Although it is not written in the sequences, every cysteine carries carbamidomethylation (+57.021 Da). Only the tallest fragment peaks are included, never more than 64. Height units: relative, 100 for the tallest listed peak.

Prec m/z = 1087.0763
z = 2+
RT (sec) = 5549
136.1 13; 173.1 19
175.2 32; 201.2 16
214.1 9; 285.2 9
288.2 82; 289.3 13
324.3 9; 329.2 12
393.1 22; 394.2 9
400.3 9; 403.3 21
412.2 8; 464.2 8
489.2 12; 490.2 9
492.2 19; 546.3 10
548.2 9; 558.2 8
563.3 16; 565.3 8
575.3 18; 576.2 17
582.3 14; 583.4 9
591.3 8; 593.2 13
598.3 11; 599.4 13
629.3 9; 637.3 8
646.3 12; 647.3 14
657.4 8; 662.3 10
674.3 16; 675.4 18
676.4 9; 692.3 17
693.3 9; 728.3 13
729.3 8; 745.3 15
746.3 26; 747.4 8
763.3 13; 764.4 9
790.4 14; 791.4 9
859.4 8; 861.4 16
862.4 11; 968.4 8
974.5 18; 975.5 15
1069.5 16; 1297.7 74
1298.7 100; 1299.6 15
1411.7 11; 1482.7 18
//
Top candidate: TVYDNVAIPLIIAGASGDDIR
Estimated probability: 99%
Elemental formula: C96H157N25O32 | Precursor mass error: -2.1 ppm | Share of listed intensity explained: 52% | Backbone bonds with an ion: 12 of 20 | Neutral mass: 2172.138 Da
Marked peaks:
136.1,imm(Y)
173.1,a2
175.2,y1
201.2,b2
288.2,y2
403.3,y3
558.2,y5-17
565.3,a5
575.3,y5 or b5-18
593.2,b5
662.3,y6
674.3,b6-18
675.4,b6-17
676.4,b6-17 isotope
692.3,b6
693.3,b6 isotope
745.3,b7-18
746.3,b7-17
747.4,b7-17 isotope
763.3,b7
790.4,y8
791.4,y8 isotope
859.4,b8-17
861.4,y9
862.4,y9 isotope
974.5,y10
1069.5,b10-17 or y11-18
1297.7,y13

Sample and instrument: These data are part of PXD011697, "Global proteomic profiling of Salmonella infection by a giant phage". Experimental condition: organism: Salmonella enterica serovar Typhimurium; material: cells; medium: M9CA medium with glucose. Protein digestion was performed with trypsin. The measurements were made on Orbitrap Fusion Lumos. MS2 resolution: low (0.5 m/z tolerance).